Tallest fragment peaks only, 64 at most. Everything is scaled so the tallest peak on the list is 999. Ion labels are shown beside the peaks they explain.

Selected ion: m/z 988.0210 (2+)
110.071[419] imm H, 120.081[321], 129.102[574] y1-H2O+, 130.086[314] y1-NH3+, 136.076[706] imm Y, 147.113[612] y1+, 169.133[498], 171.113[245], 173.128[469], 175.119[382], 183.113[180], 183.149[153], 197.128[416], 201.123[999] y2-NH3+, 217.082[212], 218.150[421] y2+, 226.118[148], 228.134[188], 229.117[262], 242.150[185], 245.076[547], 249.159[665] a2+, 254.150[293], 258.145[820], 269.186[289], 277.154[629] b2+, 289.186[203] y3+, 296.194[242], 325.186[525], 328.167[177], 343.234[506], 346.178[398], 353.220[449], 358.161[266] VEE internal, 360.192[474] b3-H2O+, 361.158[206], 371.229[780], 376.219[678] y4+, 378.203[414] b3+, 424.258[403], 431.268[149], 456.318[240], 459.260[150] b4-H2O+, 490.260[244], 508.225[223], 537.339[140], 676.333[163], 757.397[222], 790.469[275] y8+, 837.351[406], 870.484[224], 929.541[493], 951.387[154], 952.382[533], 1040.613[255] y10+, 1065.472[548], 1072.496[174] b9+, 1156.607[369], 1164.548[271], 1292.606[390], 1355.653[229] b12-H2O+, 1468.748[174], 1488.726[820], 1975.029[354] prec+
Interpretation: LYTVEEAEHLTSLISAAK
Estimated confidence: almost certain, 99%
Theoretical neutral mass: 1974.0310 Da
Share of listed intensity explained: 37%
Bond coverage: 9 of 17
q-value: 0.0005
Measured neutral mass: 1974.027 Da
Peptide ends: one end was not made by the enzyme
Order not shown by the fragments: L1-Y2, V4-E8, T11-I14

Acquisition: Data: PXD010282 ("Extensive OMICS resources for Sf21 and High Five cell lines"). Species listed for the study: Spodoptera frugiperda and Trichoplusia ni. Sample conditions: strain: Sf21; material: cells; extract: tryptic peptides, high pH reversed-phase prefractionated; method: MaxQuant Andromeda peak list, HCD FTMS. The proteins underwent trypsin digestion. Multiply charged fragments may be listed at their singly charged m/z, since the data were charge-deconvoluted.